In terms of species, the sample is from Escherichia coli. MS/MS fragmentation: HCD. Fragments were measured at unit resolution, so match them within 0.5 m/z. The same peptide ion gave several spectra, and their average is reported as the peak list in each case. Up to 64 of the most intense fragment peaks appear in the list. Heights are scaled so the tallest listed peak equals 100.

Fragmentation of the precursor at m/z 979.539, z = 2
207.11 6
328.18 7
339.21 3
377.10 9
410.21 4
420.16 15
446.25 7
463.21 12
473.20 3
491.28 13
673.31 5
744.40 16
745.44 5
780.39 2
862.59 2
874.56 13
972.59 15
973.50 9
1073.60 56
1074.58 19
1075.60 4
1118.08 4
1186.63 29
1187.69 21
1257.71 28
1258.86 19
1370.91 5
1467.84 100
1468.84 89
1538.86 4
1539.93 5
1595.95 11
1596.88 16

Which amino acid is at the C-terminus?
Arginine (R).

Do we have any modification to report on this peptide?
None to report.

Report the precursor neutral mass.
Subtract 1.00728 from the m/z and multiply the result by 2: 1957.063 Da.

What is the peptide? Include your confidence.
1. AYQGAPIAITVEGANILTR | 99%

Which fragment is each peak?
207.11 (a2); 420.16 (b4); 463.21 (a5); 473.20 (b5-H2O); 491.28 (b5); 673.31 (a7); 744.40 (y7); 745.44 (y7 M+1); 862.59 (y17++); 972.59 (y9); 973.50 (y9 M+1); 1073.60 (y10); 1074.58 (y10 M+1); 1186.63 (y11); 1187.69 (y11 M+1); 1257.71 (y12); 1258.86 (y12 M+1); 1370.91 (y13); 1467.84 (y14); 1468.84 (y14 M+1); 1538.86 (y15); 1595.95 (y16)

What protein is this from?
Acyl-coenzyme A dehydrogenase (fadE, Q47146), residues 486 to 504.

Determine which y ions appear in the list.
y7, y9, y10, y11, y12, y13, y14, y15, y16 and y17.

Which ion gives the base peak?
The peak at m/z 1467.84 is assigned to y14, which represents the last 14 residues (PIAITVEGANILTR), charge 1+.